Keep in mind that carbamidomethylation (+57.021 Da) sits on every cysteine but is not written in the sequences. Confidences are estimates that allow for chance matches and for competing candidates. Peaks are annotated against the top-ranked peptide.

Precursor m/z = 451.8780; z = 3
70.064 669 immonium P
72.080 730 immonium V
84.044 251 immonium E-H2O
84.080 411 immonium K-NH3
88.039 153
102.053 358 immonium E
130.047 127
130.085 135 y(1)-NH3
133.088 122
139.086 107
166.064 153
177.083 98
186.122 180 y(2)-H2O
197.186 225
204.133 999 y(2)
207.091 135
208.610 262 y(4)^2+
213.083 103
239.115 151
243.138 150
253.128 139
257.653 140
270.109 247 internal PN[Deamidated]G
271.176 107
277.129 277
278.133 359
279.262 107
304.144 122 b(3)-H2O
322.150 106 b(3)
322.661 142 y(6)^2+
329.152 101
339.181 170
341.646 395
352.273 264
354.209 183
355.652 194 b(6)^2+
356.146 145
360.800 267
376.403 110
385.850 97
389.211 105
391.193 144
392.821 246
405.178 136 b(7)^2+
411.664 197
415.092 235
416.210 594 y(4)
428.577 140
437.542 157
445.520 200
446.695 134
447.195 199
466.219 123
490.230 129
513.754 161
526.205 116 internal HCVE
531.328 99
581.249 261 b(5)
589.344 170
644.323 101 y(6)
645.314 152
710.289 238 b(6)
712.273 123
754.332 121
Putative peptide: SPHCVEVEPN[Deamidated]GK
Conf.: 90%
Formula: C56H88N16O21S
Calculated mass: 1352.6031 Da
Error: +6.7 ppm
Bond coverage: 6 of 11
From protein: Nitrous-oxide reductase (nosZ, I3R9L6)
Residues: 362-373
Taxon: Haloferax mediterranei
Observed mass: 1352.612 Da

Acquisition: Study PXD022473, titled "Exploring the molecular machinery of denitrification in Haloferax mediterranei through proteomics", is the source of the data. The analysed material came from Haloferax mediterranei ATCC 33500. Proteins were digested with trypsin. Fragmentation technique: CID.